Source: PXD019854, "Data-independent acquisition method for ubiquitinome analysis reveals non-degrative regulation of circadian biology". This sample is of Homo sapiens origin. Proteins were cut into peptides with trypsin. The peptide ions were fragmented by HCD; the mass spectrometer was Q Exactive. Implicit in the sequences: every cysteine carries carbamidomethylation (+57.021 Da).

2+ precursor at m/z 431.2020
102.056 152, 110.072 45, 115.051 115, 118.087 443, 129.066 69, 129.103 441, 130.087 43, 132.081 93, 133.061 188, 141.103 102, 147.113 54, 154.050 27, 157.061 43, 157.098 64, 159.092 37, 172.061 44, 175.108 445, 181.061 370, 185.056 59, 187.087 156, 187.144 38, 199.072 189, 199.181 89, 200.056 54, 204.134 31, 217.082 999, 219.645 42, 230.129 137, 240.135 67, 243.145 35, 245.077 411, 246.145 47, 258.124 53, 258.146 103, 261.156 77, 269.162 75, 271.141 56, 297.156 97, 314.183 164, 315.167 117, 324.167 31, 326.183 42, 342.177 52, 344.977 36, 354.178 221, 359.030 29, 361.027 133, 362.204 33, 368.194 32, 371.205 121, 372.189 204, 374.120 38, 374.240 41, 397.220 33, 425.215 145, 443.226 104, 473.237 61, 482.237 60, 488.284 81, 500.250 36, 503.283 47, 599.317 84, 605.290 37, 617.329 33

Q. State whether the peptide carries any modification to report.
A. Yes; a diglycine remnant of ubiquitin on K4.

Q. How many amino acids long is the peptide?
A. Peptide length = 7 residues.

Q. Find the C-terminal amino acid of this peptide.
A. Valine, symbol V.

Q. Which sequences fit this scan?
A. DEEK[+114.0429]AGV [almost certain, 98%]

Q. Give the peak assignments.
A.
* 102.056 = E immonium
* 118.087 = y1
* 157.098 = y2-18
* 175.108 = y2
* 217.082 = a2
* 245.077 = b2
* 246.145 = y3
* 371.205 = K[+114.0429]AG internal
* 374.120 = b3
* 425.215 = EK[+114.0429]A-18 internal
* 443.226 = EK[+114.0429]A internal
* 488.284 = y4
* 500.250 = EK[+114.0429]AG internal
* 599.317 = y5-18
* 617.329 = y5